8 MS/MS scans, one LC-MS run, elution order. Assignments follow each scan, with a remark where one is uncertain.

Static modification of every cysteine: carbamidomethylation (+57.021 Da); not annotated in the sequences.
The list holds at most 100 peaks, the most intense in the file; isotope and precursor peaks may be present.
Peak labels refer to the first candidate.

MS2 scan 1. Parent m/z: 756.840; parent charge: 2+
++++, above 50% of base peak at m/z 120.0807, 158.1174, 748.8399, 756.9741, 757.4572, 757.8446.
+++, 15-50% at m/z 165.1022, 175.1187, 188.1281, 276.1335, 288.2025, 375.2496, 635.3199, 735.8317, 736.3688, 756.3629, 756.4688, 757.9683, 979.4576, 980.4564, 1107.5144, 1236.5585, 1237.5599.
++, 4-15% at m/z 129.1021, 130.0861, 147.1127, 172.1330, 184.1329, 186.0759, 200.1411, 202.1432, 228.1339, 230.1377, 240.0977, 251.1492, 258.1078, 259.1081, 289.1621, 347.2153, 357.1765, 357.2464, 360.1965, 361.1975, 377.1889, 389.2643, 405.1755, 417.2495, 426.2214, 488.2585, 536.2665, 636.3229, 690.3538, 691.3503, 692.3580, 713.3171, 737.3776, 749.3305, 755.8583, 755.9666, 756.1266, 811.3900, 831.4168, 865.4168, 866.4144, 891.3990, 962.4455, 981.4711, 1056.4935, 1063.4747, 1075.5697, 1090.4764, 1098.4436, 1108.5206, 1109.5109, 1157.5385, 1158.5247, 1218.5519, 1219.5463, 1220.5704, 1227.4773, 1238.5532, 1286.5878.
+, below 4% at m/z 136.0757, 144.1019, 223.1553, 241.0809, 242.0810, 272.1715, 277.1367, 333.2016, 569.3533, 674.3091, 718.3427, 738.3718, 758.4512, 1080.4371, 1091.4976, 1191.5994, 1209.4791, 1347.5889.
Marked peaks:
m/z 175.1187: y1 +R
m/z 289.1621: y2 +N
m/z 360.1965: y3 +A
m/z 488.2585: y4 +Q
m/z 635.3199: y5 +F
m/z 736.3688: y6 +T
m/z 865.4168: y7 +E
m/z 979.4576: y8 +N
m/z 1107.5144: y9 +Q
m/z 1236.5585: y10 +E
m/z 276.1335: b2 +FQ
m/z 405.1755: b3 +E
m/z 1090.4764: y9-NH3
m/z 1218.5519: y10-H2O
m/z 1219.5463: y10-NH3
m/z 1347.5889: y11-NH3
m/z 259.1081: b2-NH3
m/z 120.0807: Imm-F
m/z 277.1367: b2 isotope
m/z 361.1975: y3 isotope
m/z 636.3229: y5 isotope
m/z 737.3776: y6 isotope
m/z 866.4144: y7 isotope
m/z 980.4564: y8 isotope
m/z 1108.5206: y9 isotope
m/z 1237.5599: y10 isotope
m/z 1238.5532: y10 2nd isotope
Sequence: FQEQNETFQANR as its M+1 isotope
ID confidence: 0.90

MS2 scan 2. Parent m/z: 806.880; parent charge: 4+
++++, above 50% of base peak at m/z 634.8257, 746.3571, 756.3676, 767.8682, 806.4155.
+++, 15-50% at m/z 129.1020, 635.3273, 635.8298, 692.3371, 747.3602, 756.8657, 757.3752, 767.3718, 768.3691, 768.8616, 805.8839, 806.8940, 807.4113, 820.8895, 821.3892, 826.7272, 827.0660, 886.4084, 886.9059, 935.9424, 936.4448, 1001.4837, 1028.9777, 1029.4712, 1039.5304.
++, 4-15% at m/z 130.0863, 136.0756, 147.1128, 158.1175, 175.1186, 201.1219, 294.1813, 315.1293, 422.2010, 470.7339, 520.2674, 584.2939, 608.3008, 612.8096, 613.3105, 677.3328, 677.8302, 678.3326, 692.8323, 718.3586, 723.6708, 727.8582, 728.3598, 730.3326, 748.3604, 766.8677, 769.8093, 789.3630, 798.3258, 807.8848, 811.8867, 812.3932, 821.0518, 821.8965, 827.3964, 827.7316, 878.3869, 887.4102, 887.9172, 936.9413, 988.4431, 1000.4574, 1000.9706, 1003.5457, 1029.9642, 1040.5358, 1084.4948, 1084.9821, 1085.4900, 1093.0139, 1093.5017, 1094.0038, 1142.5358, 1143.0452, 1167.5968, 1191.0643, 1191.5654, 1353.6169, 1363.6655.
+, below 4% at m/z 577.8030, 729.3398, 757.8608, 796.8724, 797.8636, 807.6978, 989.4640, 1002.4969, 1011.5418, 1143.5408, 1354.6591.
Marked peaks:
m/z 175.1186: y1 +R
m/z 577.8030: y11 2+
m/z 634.8257: y12 2+ +N
m/z 692.3371: y13 2+ +D
m/z 727.8582: y14 2+ +A
m/z 756.3676: y15 2+ +G
m/z 820.8895: y16 2+ +E
m/z 886.4084: y17 2+ +M
m/z 935.9424: y18 2+ +V
m/z 1000.4574: y19 2+ +E
m/z 1028.9777: y20 2+ +G
m/z 1093.0139: y21 2+ +Q
m/z 1142.5358: y22 2+ +V
m/z 1191.0643: y23 2+ +P
m/z 826.7272: y24 3+ +P
m/z 746.3571: b6
m/z 470.7339: b8 2+ +PP
m/z 1039.5304: b9 +V
m/z 520.2674: b9 2+
m/z 1167.5968: b10 +Q
m/z 584.2939: b10 2+
m/z 612.8096: b11 2+ +G
m/z 677.3328: b12 2+ +E
m/z 811.8867: y16-H2O 2+
m/z 1084.4948: y21-NH3 2+
m/z 718.3586: b13-NH3 2+
m/z 1011.5418: a9
m/z 294.1813: PPV internal
m/z 315.1293: QGE internal
m/z 608.3008: PPVQGE internal
m/z 136.0756: Imm-Y
m/z 613.3105: b11 2+ isotope
m/z 635.3273: y12 2+ isotope
m/z 635.8298: y12 2+ 2nd isotope
m/z 677.8302: b12 2+ isotope
m/z 692.8323: y13 2+ isotope
m/z 728.3598: y14 2+ isotope
m/z 747.3602: b6 isotope
m/z 748.3604: b6 2nd isotope
m/z 756.8657: y15 2+ isotope
m/z 812.3932: y16-H2O 2+ isotope
m/z 821.3892: y16 2+ isotope
m/z 821.8965: y16 2+ 2nd isotope
m/z 827.0660: y24 3+ isotope
m/z 827.3964: y24 3+ 2nd isotope
m/z 827.7316: y24 3+ 3rd isotope
m/z 886.9059: y17 2+ isotope
m/z 887.4102: y17 2+ 2nd isotope
m/z 887.9172: y17 2+ 3rd isotope
m/z 936.4448: y18 2+ isotope
m/z 936.9413: y18 2+ 2nd isotope
m/z 1029.4712: y20 2+ isotope
m/z 1029.9642: y20 2+ 2nd isotope
m/z 1040.5358: b9 isotope
m/z 1143.0452: y22 2+ isotope
m/z 1143.5408: y22 2+ 2nd isotope
m/z 1191.5654: y23 2+ isotope
Sequence: RPQYSNPPVQGEVMEGADNQGAGEQGRPVR as its M+1 isotope
ID confidence: 0.90

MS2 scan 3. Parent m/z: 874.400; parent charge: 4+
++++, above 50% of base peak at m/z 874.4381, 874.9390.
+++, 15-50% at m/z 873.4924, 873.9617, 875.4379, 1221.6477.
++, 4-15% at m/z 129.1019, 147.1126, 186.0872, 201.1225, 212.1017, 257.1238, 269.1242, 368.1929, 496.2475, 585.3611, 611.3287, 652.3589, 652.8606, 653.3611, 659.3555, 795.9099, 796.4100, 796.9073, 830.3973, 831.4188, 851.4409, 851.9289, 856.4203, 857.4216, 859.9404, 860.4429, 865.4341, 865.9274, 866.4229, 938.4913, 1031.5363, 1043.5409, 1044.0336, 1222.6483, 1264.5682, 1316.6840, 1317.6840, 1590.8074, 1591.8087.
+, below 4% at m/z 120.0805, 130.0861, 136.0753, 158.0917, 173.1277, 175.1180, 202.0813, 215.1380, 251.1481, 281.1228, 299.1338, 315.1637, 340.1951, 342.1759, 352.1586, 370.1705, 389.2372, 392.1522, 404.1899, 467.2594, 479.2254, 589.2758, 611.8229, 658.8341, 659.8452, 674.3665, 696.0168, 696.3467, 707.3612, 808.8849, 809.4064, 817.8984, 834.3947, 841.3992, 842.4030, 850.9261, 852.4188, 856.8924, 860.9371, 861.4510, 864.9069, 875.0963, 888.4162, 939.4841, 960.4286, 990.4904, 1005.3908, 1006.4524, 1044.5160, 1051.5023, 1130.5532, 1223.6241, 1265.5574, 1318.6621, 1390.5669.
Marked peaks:
m/z 147.1126: y1 +K
m/z 389.2372: y3 +LE
m/z 585.3611: y5 +PV
m/z 938.4913: y8 +ESH
m/z 1221.6477: y11 +PSV
m/z 611.3287: y11 2+
m/z 1590.8074: y15
m/z 795.9099: y15 2+
m/z 859.9404: y16 2+ +Q
m/z 1044.0336: y20 2+
m/z 186.0872: b2 +NA
m/z 257.1238: b3 +A
m/z 404.1899: b4 +F
m/z 589.2758: b6 +GQ
m/z 129.1019: y1-H2O
m/z 130.0861: y1-NH3
m/z 850.9261: y16-H2O 2+
m/z 1390.5669: b16-H2O
m/z 158.0917: a2
m/z 202.0813: SGG internal
m/z 281.1228: NSP-H2O internal
m/z 299.1338: NSP internal
m/z 370.1705: PNSA internal
m/z 120.0805: Imm-F
m/z 796.4100: y15 2+ isotope
m/z 796.9073: y15 2+ 2nd isotope
m/z 860.4429: y16 2+ isotope
m/z 860.9371: y16 2+ 2nd isotope
m/z 1222.6483: y11 isotope
m/z 1591.8087: y15 isotope
Sequence: NAAFGQSGGAGSDSNSPGN[Deamidated]VQPNSAPSVESHPVLEK
ID confidence: 0.65
Also possible: NAAFGQSGGAGSDSN[Deamidated]SPGNVQPNSAPSVESHPVLEK 0.20

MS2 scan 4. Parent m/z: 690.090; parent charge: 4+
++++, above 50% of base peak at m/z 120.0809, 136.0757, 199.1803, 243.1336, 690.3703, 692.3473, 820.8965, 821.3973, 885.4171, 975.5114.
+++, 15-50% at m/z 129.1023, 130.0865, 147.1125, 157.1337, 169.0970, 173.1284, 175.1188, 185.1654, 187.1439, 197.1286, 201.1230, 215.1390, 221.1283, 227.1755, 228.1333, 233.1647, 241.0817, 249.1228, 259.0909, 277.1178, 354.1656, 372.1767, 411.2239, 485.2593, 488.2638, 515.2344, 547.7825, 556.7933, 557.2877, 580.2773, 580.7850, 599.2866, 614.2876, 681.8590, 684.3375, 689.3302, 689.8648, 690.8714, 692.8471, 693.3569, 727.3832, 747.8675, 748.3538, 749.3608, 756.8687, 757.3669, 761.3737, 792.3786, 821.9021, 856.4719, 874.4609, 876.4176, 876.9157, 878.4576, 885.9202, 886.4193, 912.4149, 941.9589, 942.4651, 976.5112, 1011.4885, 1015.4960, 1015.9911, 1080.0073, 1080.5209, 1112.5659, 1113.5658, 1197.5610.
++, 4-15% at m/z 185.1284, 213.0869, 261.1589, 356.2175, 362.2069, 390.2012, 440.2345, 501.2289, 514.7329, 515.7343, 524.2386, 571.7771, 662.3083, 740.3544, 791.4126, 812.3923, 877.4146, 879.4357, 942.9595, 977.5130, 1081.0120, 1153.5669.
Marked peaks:
m/z 175.1188: y1 +R
m/z 440.2345: y3 +QH
m/z 878.4576: y7
m/z 975.5114: y8 +P
m/z 488.2638: y8 2+
m/z 1112.5659: y9 +H
m/z 556.7933: y9 2+
m/z 692.3473: y12 2+ +GVD
m/z 756.8687: y13 2+ +E
m/z 792.3786: y14 2+ +A
m/z 820.8965: y15 2+ +G
m/z 885.4171: y16 2+ +E
m/z 941.9589: y17 2+ +L
m/z 1015.4960: y18 2+ +F
m/z 1080.0073: y19 2+ +E
m/z 227.1755: b2 +LL
m/z 356.2175: b3 +E
m/z 485.2593: b4 +E
m/z 727.3832: b6 +IE
m/z 874.4609: b7 +F
m/z 547.7825: y9-H2O 2+
m/z 747.8675: y13-H2O 2+
m/z 748.3538: y13-NH3 2+
m/z 812.3923: y15-NH3 2+
m/z 876.4176: y16-H2O 2+
m/z 199.1803: a2
m/z 187.1439: TL-CO internal
m/z 197.1286: TL-H2O internal
m/z 215.1390: TL internal
m/z 233.1647: FL-CO internal
m/z 241.0817: EE-H2O internal
m/z 243.1336: LE internal
m/z 249.1228: EF-CO internal
m/z 259.0909: EE internal
m/z 261.1589: FL internal
m/z 277.1178: EF internal
m/z 354.1656: LEE-H2O internal
m/z 372.1767: LEE internal
m/z 390.2012: IEF internal
m/z 120.0809: Imm-F
m/z 692.8471: y12 2+ isotope
m/z 757.3669: y13 2+ isotope
m/z 821.3973: y15 2+ isotope
m/z 821.9021: y15 2+ 2nd isotope
m/z 876.9157: y16-H2O 2+ isotope
m/z 877.4146: y16-H2O 2+ 2nd isotope
m/z 885.9202: y16 2+ isotope
m/z 886.4193: y16 2+ 2nd isotope
m/z 942.4651: y17 2+ isotope
m/z 942.9595: y17 2+ 2nd isotope
m/z 976.5112: y8 isotope
m/z 977.5130: y8 2nd isotope
m/z 1015.9911: y18 2+ isotope
m/z 1113.5658: y9 isotope
Sequence: LLEEIEFLEGAEGVDHPSHTLQHR as its M+1 isotope
ID confidence: 0.90

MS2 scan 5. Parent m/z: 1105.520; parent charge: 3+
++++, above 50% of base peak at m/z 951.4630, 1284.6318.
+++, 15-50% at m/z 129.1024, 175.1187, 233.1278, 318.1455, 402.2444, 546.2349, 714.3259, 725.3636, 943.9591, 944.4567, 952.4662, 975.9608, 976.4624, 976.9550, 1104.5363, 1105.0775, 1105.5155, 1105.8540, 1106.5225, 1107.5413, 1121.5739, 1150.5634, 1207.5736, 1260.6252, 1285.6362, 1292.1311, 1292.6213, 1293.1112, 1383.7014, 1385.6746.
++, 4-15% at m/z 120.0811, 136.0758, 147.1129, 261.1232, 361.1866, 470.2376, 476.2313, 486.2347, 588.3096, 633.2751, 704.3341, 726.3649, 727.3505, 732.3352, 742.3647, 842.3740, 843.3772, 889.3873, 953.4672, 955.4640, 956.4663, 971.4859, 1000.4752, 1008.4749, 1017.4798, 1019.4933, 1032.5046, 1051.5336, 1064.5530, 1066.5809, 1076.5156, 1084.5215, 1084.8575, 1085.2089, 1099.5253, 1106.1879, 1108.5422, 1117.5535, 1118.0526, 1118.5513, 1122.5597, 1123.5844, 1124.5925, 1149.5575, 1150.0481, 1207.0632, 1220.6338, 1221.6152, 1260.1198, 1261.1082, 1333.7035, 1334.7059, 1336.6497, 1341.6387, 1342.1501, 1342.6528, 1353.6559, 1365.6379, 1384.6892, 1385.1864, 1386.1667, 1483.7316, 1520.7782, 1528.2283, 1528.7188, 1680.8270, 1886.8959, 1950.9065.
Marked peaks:
m/z 175.1187: y1 +R
m/z 402.2444: y3 +NL
m/z 588.3096: y5 +AD
m/z 725.3636: y6 +H
m/z 951.4630: y8 +PE
m/z 476.2313: y8 2+
m/z 1064.5530: y9 +I
m/z 1121.5739: y10 +G
m/z 1284.6318: y11 +Y
m/z 1383.7014: y12 +V
m/z 1520.7782: y13 +H
m/z 1950.9065: y17
m/z 975.9608: y17 2+
m/z 1032.5046: y18 2+ +L
m/z 1149.5575: y20 2+ +FS
m/z 1207.0632: y21 2+ +D
m/z 1292.1311: y23 2+ +GL
m/z 1341.6387: y24 2+ +V
m/z 261.1232: b2 +PY
m/z 318.1455: b3 +G
m/z 546.2349: b5 +PM
m/z 633.2751: b6 +S
m/z 732.3352: b7 +V
m/z 1017.4798: b10 +GLD
m/z 943.9591: y17-CH4SO 2+
m/z 1117.5535: y20-CH4SO 2+
m/z 1260.1198: y23-CH4SO 2+
m/z 714.3259: b7-H2O
m/z 233.1278: a2
m/z 1099.5253: p-H2O 3+
m/z 120.0811: Imm-F
m/z 136.0758: Imm-Y
m/z 726.3649: y6 isotope
m/z 944.4567: y17-CH4SO 2+ isotope
m/z 952.4662: y8 isotope
m/z 953.4672: y8 2nd isotope
m/z 976.4624: y17 2+ isotope
m/z 1118.0526: y20-CH4SO 2+ isotope
m/z 1118.5513: y20-CH4SO 2+ 2nd isotope
m/z 1207.5736: y21 2+ isotope
m/z 1260.6252: y23-CH4SO 2+ isotope
m/z 1285.6362: y11 isotope
m/z 1342.1501: y24 2+ isotope
m/z 1342.6528: y24 2+ 2nd isotope
Sequence: PYGPMSVGLDFSLPGM[Oxidation]EHVYGIPEHADNLR
ID confidence: 0.99

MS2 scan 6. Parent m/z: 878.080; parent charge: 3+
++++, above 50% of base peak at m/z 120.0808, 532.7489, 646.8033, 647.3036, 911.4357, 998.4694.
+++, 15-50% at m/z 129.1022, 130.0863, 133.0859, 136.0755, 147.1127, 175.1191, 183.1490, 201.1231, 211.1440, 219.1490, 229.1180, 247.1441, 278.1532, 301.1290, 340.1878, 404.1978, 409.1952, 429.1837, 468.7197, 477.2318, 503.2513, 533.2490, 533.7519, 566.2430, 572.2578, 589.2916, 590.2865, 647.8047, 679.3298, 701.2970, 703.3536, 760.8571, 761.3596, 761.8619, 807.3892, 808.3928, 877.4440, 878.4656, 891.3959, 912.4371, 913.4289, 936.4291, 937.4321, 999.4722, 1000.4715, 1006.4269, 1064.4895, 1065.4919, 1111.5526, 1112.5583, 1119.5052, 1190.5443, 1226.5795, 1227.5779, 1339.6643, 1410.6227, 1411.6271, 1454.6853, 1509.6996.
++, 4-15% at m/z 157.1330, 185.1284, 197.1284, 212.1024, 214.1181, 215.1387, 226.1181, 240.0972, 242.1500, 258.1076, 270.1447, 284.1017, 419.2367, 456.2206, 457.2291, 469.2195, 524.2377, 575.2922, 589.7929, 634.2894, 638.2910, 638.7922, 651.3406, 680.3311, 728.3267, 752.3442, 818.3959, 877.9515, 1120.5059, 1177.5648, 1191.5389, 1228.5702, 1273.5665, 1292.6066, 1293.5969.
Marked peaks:
m/z 147.1127: y1 +K
m/z 278.1532: y2 +M
m/z 409.1952: y3 +M
m/z 572.2578: y4 +Y
m/z 701.2970: y5 +E
m/z 911.4357: y7 +PL
m/z 456.2206: y7 2+
m/z 998.4694: y8 +S
m/z 1111.5526: y9 +L
m/z 1226.5795: y10 +D
m/z 1339.6643: y11 +L
m/z 1454.6853: y12 +D
m/z 301.1290: b2 +YH
m/z 429.1837: b3 +Q
m/z 566.2430: b4 +H
m/z 679.3298: b5 +L
m/z 807.3892: b6 +Q
m/z 404.1978: b6 2+
m/z 936.4291: b7 +E
m/z 468.7197: b7 2+
m/z 1064.4895: b8 +Q
m/z 532.7489: b8 2+
m/z 1177.5648: b9 +L
m/z 589.2916: b9 2+
m/z 1292.6066: b10 +D
m/z 646.8033: b10 2+
m/z 703.3536: b11 2+ +L
m/z 760.8571: b12 2+ +D
m/z 129.1022: y1-H2O
m/z 130.0863: y1-NH3
m/z 524.2377: b8-NH3 2+
m/z 638.2910: b10-NH3 2+
m/z 752.3442: b12-NH3 2+
m/z 183.1490: PL-CO internal
m/z 201.1231: LS internal
m/z 211.1440: PL internal
m/z 229.1180: LD internal
m/z 240.0972: QE-H2O internal
m/z 242.1500: LQ internal
m/z 258.1076: QE internal
m/z 340.1878: PLE internal
m/z 457.2291: LDLD internal
m/z 503.2513: PLEY internal
m/z 634.2894: PLEYM internal
m/z 136.0755: Imm-Y
m/z 469.2195: b7 2+ isotope
m/z 533.2490: b8 2+ isotope
m/z 533.7519: b8 2+ 2nd isotope
m/z 589.7929: b9 2+ isotope
m/z 638.7922: b10-NH3 2+ isotope
m/z 647.3036: b10 2+ isotope
m/z 647.8047: b10 2+ 2nd isotope
m/z 680.3311: b5 isotope
m/z 761.3596: b12 2+ isotope
m/z 761.8619: b12 2+ 2nd isotope
m/z 808.3928: b6 isotope
m/z 912.4371: y7 isotope
m/z 937.4321: b7 isotope
m/z 999.4722: y8 isotope
m/z 1000.4715: y8 2nd isotope
m/z 1065.4919: b8 isotope
m/z 1112.5583: y9 isotope
m/z 1227.5779: y10 isotope
Sequence: YHQHLQEQLDLDLSPLEYMMK as its M+1 isotope
ID confidence: 0.90

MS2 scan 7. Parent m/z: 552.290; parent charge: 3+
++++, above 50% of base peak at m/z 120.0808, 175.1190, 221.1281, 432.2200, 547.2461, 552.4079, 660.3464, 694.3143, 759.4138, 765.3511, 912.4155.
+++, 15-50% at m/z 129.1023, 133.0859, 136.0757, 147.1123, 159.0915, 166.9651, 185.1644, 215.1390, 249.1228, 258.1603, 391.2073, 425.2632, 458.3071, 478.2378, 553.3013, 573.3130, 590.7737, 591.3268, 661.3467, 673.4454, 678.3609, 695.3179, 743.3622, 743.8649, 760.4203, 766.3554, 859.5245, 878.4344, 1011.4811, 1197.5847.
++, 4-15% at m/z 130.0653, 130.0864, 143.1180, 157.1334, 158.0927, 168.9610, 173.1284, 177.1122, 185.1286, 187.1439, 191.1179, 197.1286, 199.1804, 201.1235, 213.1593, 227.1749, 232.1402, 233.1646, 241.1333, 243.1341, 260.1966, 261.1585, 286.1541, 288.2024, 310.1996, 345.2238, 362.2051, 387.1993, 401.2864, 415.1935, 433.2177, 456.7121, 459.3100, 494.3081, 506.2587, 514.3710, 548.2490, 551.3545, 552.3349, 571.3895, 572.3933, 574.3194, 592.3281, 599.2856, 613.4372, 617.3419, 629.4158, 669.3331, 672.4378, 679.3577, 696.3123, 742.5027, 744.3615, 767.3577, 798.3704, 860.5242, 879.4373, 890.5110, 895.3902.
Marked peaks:
m/z 175.1190: y1 +R
m/z 432.2200: y3 +QE
m/z 547.2461: y4 +D
m/z 694.3143: y5 +F
m/z 765.3511: y6 +A
m/z 878.4344: y7 +L
m/z 391.2073: b3 +[Carbamyl]-PLH
m/z 478.2378: b4 +S
m/z 591.3268: b5 +L
m/z 678.3609: b6 +S
m/z 890.5110: b8 +VL
m/z 158.0927: y1-NH3
m/z 286.1541: y2-H2O
m/z 415.1935: y3-NH3
m/z 573.3130: b5-H2O
m/z 660.3464: b6-H2O
m/z 759.4138: b7-H2O
m/z 157.1334: LA-CO internal
m/z 173.1284: SL-CO internal
m/z 185.1286: LA internal
m/z 185.1644: VL-CO internal
m/z 201.1235: SL internal
m/z 213.1593: VL internal
m/z 120.0808: Imm-F
m/z 548.2490: y4 isotope
m/z 574.3194: b5-H2O isotope
m/z 592.3281: b5 isotope
m/z 661.3467: b6-H2O isotope
m/z 695.3179: y5 isotope
m/z 760.4203: b7-H2O isotope
m/z 766.3554: y6 isotope
m/z 767.3577: y6 2nd isotope
m/z 879.4373: y7 isotope
Sequence: [Carbamyl]-PLHSLSVLAFDQER
ID confidence: 0.99

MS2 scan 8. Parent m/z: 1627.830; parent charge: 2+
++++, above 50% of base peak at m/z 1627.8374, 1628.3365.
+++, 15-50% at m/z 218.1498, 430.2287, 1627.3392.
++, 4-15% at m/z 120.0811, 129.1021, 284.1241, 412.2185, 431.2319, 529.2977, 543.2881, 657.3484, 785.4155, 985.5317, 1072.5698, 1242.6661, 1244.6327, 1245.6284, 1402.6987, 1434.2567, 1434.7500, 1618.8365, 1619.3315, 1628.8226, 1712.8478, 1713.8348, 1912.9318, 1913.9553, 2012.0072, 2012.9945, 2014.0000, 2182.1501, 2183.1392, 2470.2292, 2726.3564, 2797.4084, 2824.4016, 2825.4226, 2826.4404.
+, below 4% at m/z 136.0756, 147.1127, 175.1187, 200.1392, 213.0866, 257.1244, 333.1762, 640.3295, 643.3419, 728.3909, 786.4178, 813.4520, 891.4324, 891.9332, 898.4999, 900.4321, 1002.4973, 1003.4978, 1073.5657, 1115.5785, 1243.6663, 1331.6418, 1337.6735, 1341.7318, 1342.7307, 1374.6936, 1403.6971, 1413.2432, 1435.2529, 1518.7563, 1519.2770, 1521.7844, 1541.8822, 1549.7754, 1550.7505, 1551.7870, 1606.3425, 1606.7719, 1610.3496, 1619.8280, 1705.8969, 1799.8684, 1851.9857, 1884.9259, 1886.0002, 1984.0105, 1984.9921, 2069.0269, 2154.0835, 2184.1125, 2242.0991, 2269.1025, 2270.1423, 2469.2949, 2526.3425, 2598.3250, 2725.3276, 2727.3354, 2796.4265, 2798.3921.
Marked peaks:
m/z 147.1127: y1 +K
m/z 218.1498: y2 +A
m/z 333.1762: y3 +D
m/z 430.2287: y4 +P
m/z 529.2977: y5 +V
m/z 657.3484: y6 +Q
m/z 728.3909: y7 +A
m/z 785.4155: y8 +G
m/z 898.4999: y9 +L
m/z 985.5317: y10 +S
m/z 1072.5698: y11 +S
m/z 1242.6661: y13 +GL
m/z 1341.7318: y14 +V
m/z 1541.8822: y16 +SI
m/z 1851.9857: y18 +FY
m/z 1434.2567: y27 2+
m/z 543.2881: b5
m/z 640.3295: b6 +P
m/z 1002.4973: b9 +FTN
m/z 1115.5785: b10 +L
m/z 1244.6327: b11 +E
m/z 1331.6418: b12 +S
m/z 1402.6987: b13 +A
m/z 1549.7754: b14 +F
m/z 1712.8478: b15 +Y
m/z 1799.8684: b16 +S
m/z 900.4321: b16 2+
m/z 1912.9318: b17 +I
m/z 2012.0072: b18 +V
m/z 2069.0269: b19 +G
m/z 2182.1501: b20 +L
m/z 2469.2949: b23 +SSL
m/z 2725.3276: b26 +GAQ
m/z 2824.4016: b27 +V
m/z 1518.7563: b29 2+ +PD
m/z 129.1021: y1-H2O
m/z 200.1392: y2-H2O
m/z 412.2185: y4-H2O
m/z 891.4324: b16-H2O 2+
m/z 1374.6936: a13
m/z 1984.0105: a18
m/z 1618.8365: p-NH3 2+
m/z 1627.3392: p 2+
m/z 213.0866: PD internal
m/z 257.1244: GAQ internal
m/z 284.1241: PDA internal
m/z 120.0811: Imm-F
m/z 136.0756: Imm-Y
m/z 431.2319: y4 isotope
m/z 786.4178: y8 isotope
m/z 891.9332: b16-H2O 2+ isotope
m/z 1003.4978: b9 isotope
m/z 1073.5657: y11 isotope
m/z 1243.6663: y13 isotope
m/z 1245.6284: b11 isotope
m/z 1342.7307: y14 isotope
m/z 1403.6971: b13 isotope
m/z 1434.7500: y27 2+ isotope
m/z 1435.2529: y27 2+ 2nd isotope
m/z 1619.3315: p-NH3 2+ isotope
m/z 1619.8280: p-NH3 2+ 2nd isotope
m/z 1627.8374: p 2+ isotope
m/z 1628.3365: p 2+ 2nd isotope
m/z 2012.9945: b18 isotope
m/z 2014.0000: b18 2nd isotope
m/z 2183.1392: b20 isotope
m/z 2825.4226: b27 isotope
m/z 2826.4404: b27 2nd isotope
Sequence: ASLDRPFTNLESAFYSIVGLSSLGAQVPDAK as its M+1 isotope
ID confidence: 0.90

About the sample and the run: The sample originates from Homo sapiens. Sample details: run type: fraction series; strain: HEK293; material: cells; dose: 250 µg peptide; fraction: 03. Proteins were proteolysed with trypsin. The data were collected using HCD fragmentation.